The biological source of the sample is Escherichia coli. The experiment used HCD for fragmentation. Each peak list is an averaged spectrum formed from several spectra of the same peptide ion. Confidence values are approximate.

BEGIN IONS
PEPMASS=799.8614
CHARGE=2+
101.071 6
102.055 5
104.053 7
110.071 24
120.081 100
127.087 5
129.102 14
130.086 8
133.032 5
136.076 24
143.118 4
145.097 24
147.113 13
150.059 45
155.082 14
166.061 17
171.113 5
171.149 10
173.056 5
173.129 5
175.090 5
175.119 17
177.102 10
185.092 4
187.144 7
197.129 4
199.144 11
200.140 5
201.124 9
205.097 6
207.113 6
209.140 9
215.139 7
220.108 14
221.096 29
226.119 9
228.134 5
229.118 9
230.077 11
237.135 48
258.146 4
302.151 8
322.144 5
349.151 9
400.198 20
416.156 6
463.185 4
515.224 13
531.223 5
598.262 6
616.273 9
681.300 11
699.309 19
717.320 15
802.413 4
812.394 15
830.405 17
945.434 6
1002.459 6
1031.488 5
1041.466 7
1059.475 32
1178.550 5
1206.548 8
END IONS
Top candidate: VHYDTTLN(deam)GGFATAM [high]
Chemical formula: C70H103N17O24S | Theoretical neutral mass: 1597.7083 Da | Share of listed intensity explained: 70% | Bond coverage: 13 of 14 | From protein: Carbamoyl phosphate synthase large chain (carB, P00968)
Fragment assignments: 104.053 M immonium; 110.071 H immonium; 120.081 F immonium; 136.076 Y immonium; 150.059 y1; 173.056 int(N(deam)G); 177.102 int(GF-CO); 187.144 int(TL-CO); 197.129 int(TL-H2O); 201.124 int(LN(deam)-CO); 205.097 int(GF); 209.140 a2; 215.139 int(TL); 221.096 y2; 229.118 int(LN(deam)); 230.077 int(N(deam)GG); 237.135 b2; 322.144 y3; 400.198 b3; 416.156 int(HYD); 515.224 b4; 598.262 b5-H2O; 616.273 b5; 681.300 b13-NH3²⁺; 699.309 b6-H2O; 717.320 b6; 802.413 a7; 812.394 b7-H2O; 830.405 b7; 945.434 b8; 1002.459 b9; 1031.488 a10; 1041.466 b10-H2O; 1059.475 b10; 1178.550 a11; 1206.548 b11